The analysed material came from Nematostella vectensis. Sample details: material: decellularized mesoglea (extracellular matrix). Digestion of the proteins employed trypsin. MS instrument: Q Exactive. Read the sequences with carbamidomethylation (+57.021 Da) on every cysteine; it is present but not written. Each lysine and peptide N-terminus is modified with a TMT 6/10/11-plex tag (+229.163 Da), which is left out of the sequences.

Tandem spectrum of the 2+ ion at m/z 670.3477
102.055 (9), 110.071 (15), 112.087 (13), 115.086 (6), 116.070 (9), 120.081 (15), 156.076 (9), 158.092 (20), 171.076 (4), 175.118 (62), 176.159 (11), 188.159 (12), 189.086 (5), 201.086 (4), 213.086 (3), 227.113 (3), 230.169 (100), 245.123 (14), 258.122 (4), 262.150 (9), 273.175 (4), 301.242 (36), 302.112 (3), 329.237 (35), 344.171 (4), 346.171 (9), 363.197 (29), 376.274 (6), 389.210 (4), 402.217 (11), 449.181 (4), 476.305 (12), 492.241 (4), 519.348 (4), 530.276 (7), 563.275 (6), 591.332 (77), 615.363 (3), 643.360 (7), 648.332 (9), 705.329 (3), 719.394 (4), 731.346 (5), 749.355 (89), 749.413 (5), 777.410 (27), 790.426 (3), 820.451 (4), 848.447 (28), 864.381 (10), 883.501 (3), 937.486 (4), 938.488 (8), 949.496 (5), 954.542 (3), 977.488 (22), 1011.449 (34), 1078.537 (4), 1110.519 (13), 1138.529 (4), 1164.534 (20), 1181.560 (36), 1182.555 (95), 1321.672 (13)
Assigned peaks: 175.118 is y1, 262.150 is y2, 363.197 is y3, 492.241 is y4, 563.275 is y5, 749.355 is y6, 864.381 is y7, 1011.449 is y8, 329.237 is b1, 476.305 is b2, 591.332 is b3, 777.410 is b4, 848.447 is b5, 977.488 is b6, 1078.537 is b7, 158.092 is y1-NH3, 245.123 is y2-NH3, 346.171 is y3-NH3, 731.346 is y6-H2O, 301.242 is a1, 749.413 is a4, 820.451 is a5, 949.496 is a6, 171.076 is internal TS-H2O, 189.086 is internal TS, 201.086 is internal AE, 258.122 is internal WA, 302.112 is internal DW, 449.181 is internal FDW, 102.055 is immonium E, 112.087 is immonium R-NH3, 120.081 is immonium F, 230.169 is cleaved tag
Interpretation: VFDWAETSR, 0.99
Chemical formula: C58[13C]4H91N14[15N]O18
Precursor error: +2.8 ppm
Cleavages seen: 8 of 8
Residues the ladder does not order: none